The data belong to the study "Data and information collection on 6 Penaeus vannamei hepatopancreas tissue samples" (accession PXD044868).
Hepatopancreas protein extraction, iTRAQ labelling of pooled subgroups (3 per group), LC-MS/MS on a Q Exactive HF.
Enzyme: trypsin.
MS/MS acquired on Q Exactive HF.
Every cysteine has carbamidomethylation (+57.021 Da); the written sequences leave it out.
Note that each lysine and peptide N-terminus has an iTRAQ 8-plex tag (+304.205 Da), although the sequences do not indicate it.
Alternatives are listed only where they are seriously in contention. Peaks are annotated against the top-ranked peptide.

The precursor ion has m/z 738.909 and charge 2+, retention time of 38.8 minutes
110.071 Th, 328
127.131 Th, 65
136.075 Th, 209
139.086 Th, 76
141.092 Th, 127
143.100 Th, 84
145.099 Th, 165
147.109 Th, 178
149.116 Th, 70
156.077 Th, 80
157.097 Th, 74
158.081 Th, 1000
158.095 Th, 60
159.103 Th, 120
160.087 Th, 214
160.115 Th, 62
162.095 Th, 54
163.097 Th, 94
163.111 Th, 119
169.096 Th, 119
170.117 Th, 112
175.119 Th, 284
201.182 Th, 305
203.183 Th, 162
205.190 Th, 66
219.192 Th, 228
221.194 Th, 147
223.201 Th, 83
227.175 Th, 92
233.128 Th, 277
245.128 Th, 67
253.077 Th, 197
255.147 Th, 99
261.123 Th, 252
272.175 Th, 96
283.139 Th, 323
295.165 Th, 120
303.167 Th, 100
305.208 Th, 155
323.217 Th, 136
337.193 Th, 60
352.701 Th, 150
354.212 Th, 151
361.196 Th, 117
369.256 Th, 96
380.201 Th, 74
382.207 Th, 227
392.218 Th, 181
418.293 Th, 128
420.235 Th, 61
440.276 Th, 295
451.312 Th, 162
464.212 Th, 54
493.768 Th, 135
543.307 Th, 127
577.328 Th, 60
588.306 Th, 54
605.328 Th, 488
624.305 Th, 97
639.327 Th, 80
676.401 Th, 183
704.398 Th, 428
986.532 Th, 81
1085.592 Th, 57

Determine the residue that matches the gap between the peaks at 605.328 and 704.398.
The match is valine (V): gap 99.070, residue mass 99.068.

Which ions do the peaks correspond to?
295.165 -> y2; 392.218 -> y3; 605.328 -> b2; 704.398 -> b3; 986.532 -> b6; 493.768 -> b6^2; 1085.592 -> b7; 543.307 -> b7^2; 588.306 -> y5-NH3; 440.276 -> a1; 577.328 -> a2; 676.401 -> a3; 283.139 -> internal-PAN; 382.207 -> internal-VPAN; 110.071 -> imm. H; 136.075 -> imm. Y; 305.208 -> cleaved tag

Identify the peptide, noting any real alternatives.
YHVPANVPYI (prob. 95%)

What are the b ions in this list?
b2, b3, b6 and b7.

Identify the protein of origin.
Angiotensin-converting enzyme (C7M84_002895, A0A3R7PPB7), residues 409 to 418.

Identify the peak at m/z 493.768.
The peak at m/z 493.768 is assigned to b6^2, which represents the first 6 residues (YHVPAN), charge 2+.

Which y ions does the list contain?
y2 and y3.